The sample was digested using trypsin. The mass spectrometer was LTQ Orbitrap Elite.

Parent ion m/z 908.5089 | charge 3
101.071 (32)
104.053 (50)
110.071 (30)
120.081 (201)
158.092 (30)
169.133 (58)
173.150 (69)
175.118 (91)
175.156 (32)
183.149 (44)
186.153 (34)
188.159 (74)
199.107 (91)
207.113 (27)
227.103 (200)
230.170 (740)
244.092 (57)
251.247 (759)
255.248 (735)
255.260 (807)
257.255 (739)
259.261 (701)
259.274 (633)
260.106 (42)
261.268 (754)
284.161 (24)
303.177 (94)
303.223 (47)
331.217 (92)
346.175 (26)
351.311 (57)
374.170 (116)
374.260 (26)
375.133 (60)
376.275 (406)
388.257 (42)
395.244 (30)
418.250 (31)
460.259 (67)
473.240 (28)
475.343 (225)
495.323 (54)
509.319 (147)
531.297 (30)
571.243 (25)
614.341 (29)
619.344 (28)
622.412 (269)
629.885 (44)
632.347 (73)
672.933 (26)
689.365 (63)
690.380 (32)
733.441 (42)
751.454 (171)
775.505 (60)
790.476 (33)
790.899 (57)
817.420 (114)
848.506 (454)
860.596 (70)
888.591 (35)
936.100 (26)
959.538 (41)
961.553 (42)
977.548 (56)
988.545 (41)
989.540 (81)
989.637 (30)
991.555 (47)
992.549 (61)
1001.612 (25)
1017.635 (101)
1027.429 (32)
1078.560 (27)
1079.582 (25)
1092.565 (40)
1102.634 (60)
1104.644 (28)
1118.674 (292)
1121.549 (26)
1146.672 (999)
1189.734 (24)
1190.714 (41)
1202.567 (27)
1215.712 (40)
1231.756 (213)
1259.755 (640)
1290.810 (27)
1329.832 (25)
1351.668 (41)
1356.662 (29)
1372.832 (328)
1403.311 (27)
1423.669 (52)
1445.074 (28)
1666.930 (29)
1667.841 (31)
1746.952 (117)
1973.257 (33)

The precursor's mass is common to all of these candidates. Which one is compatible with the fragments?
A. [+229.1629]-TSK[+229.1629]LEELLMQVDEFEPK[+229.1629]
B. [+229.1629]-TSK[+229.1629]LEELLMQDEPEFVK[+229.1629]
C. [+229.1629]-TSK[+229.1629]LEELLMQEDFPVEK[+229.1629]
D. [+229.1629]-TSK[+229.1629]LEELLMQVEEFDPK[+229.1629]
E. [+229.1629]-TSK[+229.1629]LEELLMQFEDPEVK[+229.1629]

Selected: B, [+229.1629]-TSK[+229.1629]LEELLMQDEPEFVK[+229.1629]. Matched b and y ion counts: 13 for A, 19 for B, 14 for C, 13 for D and 14 for E.

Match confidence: 0.99
Peak labels: immonium Q = 101.071, immonium M = 104.053, immonium F = 120.081, cleaved tag = 230.170, a1 = 303.223, b1 = 331.217, internal PEF = 374.170, internal MQD = 375.133, y1 = 376.275, b3^2 = 388.257, b2 = 418.250, internal PEFV = 473.240, y2 = 475.343, b5^2 = 509.319, y3 = 622.412, y4-18 = 733.441, y4 = 751.454, b3 = 775.505, y5 = 848.506, a4 = 860.596, b4 = 888.591, y6-18 = 959.538, y6 = 977.548, a5 = 989.637, b5 = 1017.635, y7 = 1092.565, a6 = 1118.674, b6 = 1146.672, a7 = 1231.756, b7 = 1259.755, y9 = 1351.668, b8 = 1372.832, b11 = 1746.952